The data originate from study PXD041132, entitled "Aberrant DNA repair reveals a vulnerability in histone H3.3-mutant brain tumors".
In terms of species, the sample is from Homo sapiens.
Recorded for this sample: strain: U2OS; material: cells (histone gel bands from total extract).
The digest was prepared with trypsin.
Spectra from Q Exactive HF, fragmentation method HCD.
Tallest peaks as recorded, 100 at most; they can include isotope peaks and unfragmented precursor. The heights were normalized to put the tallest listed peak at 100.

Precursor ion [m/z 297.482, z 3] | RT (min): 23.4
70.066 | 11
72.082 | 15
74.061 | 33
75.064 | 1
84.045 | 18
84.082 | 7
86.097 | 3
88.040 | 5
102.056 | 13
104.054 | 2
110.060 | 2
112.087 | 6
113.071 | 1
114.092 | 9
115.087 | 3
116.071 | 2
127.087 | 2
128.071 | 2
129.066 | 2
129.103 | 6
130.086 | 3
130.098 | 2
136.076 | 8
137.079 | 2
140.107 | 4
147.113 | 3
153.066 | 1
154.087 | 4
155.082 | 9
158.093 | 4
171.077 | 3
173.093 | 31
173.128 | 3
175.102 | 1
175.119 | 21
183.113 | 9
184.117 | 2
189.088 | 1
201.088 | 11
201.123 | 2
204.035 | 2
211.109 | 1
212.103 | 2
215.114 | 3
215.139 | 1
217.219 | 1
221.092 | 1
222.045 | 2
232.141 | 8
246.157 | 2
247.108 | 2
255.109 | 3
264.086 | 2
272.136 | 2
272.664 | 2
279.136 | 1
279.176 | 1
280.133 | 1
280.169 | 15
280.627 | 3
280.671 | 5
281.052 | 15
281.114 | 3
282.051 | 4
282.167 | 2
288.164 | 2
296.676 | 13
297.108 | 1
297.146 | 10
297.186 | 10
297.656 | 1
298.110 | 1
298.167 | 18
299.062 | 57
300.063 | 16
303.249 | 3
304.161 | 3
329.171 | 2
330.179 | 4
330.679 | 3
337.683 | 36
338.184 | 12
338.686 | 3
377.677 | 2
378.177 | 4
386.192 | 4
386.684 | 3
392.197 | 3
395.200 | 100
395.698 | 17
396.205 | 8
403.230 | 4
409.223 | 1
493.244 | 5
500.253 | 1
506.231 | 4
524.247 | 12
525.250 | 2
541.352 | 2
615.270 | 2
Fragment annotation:
mz,ion
175.119,y1 +R
304.161,y2 +E
403.230,y3 +V
280.169,y4(2+) +R
337.683,y5(2+) +D
395.200,y6(2+) +D
158.093,y1-NH3
329.171,y5-NH3(2+)
386.192,y6-H2O(2+)
386.684,y6-NH3(2+)
74.061,a1
189.088,a2
272.136,internal-DR
72.082,Imm-V
84.045,Imm-E-H2O
88.040,Imm-D
102.056,Imm-E
112.087,Imm-R-NH3
75.064,a1+i
280.671,y4(2+)+i
338.184,y5(2+)+i
338.686,y5(2+)+2i
395.698,y6(2+)+i
Interpretation: TDDRVER - 99%
Mods: none
Calculated monoisotopic mass: 889.4254 Da
Cleavages seen: 6 of 6
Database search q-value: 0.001
Protein match: Microsomal glutathione S-transferase 1 (MGST1, P10620)
Organism: Homo sapiens
Neutral mass: 889.424 Da